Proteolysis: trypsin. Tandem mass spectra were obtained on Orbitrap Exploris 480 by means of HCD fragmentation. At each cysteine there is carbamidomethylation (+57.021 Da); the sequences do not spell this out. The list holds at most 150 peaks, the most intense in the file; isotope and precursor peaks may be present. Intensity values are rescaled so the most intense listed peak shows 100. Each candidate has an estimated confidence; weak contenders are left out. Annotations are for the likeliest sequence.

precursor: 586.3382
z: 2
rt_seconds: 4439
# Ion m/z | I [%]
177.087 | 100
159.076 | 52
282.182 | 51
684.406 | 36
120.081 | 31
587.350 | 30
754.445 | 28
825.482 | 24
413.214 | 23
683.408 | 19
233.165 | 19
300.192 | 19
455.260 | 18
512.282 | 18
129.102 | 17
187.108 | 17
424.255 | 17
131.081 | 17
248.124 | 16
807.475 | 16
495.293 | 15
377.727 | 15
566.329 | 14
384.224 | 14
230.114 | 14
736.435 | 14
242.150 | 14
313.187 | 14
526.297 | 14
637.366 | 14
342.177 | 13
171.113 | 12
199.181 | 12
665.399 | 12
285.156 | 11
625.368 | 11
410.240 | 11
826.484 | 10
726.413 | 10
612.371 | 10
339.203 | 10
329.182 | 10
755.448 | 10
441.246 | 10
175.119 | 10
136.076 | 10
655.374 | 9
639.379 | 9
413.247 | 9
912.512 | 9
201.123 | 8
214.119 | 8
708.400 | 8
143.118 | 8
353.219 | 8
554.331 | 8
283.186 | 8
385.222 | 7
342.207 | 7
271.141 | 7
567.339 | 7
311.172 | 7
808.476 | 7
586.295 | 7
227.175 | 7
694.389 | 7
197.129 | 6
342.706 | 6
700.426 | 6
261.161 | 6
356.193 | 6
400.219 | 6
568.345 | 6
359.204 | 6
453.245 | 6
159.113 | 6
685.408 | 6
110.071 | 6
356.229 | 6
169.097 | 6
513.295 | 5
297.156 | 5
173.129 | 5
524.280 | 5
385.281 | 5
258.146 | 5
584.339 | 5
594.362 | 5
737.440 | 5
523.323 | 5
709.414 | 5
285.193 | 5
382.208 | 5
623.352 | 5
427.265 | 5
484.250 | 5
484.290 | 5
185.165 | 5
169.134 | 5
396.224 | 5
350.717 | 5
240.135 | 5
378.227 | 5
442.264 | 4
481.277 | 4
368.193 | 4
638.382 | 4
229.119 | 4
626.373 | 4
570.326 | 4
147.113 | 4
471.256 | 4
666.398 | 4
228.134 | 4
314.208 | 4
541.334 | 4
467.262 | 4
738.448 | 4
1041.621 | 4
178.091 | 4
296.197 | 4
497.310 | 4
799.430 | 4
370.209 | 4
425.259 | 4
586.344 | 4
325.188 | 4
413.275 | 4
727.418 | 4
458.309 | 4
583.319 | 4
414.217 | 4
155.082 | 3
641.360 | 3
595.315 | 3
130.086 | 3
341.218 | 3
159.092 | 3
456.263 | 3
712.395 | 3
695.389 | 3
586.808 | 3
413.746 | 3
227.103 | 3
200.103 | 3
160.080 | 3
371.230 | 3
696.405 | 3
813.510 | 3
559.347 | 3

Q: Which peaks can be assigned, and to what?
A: y2 (177.087), y3 (248.124), b2 (187.108), b3 (300.192), b4 (413.275), b6 (541.334), b7 (612.371), b8 (683.408), b9 (754.445), b10 (825.482), y2-H2O (159.076), y3-H2O (230.114), y4-H2O (329.182), y5-H2O (400.219), y6-H2O (471.256), b2-H2O (169.097), b3-H2O (282.182), b6-H2O (523.323), b7-H2O (594.362), b8-H2O (665.399), b9-H2O (736.435), b10-H2O (807.475), a2 (159.113), a4 (385.281), int. GAA (200.103), int. AAA (214.119), int. VAS-H2O (240.135), int. LGA (242.150), int. VAS (258.146), int. GAAA (271.141), int. AAAA (285.156), int. SIL-H2O (296.197), int. LGAA (313.187), int. SIL (314.208), int. SILG (371.230), y2-H2O M+1 (160.080), y2 M+1 (178.091), b3-H2O M+1 (283.186), b8-H2O M+1 (666.398), b9-H2O M+1 (737.440), b9-H2O M+2 (738.448), b9 M+1 (755.448), b10-H2O M+1 (808.476), b10 M+1 (826.484)

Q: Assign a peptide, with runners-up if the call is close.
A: VSILGAAAAAVASA - 0.99

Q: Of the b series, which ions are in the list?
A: b2, b3, b4, b6, b7, b8, b9 and b10.

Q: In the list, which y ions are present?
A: y2 and y3.